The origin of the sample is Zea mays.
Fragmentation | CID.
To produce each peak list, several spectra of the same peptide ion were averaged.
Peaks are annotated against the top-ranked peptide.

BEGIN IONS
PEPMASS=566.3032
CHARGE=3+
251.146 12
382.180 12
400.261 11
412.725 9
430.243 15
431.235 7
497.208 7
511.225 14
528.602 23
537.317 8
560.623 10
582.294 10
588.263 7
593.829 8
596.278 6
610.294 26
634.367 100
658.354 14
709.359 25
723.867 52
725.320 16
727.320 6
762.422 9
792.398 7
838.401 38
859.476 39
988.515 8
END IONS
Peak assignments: 400.261 -> y(3) +RPK, 537.317 -> y(4) +H, 634.367 -> y(5) +P, 762.422 -> y(6) +Q, 859.476 -> y(7) +P, 430.243 -> y(7)^2+, 988.515 -> y(8) +E, 593.829 -> y(10)^2+ +VV, 658.354 -> y(11)^2+ +E, 723.867 -> y(12)^2+ +M, 792.398 -> y(13)^2+ +H, 528.602 -> y(13)^3+, 251.146 -> b(2) +IH, 382.180 -> b(3) +M, 511.225 -> b(4) +E, 610.294 -> b(5) +V, 709.359 -> b(6) +V, 838.401 -> b(7) +E, 582.294 -> a(5), 560.623 -> parent-NH3^3+, 497.208 -> internal HMEV
Ranking:
1) IHMEVVEPQPHRPK	firm
Elemental formula: C75H121N23O20S
Calculated mass: 1695.8879 Da
Intensity explained: 90%